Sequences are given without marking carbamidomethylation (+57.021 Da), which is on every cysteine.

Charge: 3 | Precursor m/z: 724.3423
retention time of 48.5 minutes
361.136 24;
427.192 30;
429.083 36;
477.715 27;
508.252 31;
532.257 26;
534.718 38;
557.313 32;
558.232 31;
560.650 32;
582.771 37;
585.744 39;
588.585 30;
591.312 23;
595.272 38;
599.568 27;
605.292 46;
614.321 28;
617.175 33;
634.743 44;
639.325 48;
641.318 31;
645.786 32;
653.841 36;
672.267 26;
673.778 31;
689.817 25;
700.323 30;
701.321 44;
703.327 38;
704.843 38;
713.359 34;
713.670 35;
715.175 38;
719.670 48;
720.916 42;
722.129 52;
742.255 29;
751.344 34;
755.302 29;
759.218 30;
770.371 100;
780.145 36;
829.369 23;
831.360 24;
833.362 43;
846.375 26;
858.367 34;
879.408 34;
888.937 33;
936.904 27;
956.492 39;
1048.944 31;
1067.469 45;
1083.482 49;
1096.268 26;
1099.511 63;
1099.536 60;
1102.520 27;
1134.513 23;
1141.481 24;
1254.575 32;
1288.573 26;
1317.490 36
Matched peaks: 508.252 = y4-NH3, 639.325 = y5, 700.323 = b6, 701.321 = b12++, 770.371 = y6, 831.360 = b7, 1099.536 = y9, 1288.573 = b11
Matches: {"AREDIDMQLSEIMNNVHR": "good, 90%"}
Formula: C88H147N29O31S2 | Share of listed intensity explained: 16% | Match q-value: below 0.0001 | Precursor neutral mass: 2170.005 Da | Stretches of unproven order: A1-D6, Q8-L9, S10-E11, N14-R18

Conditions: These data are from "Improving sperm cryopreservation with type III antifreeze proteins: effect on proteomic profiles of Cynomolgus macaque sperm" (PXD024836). Sample details: organism: Macaca fascicularis; material: sperm. enzyme=trypsin. Mass spectrometer used: timsTOF Pro.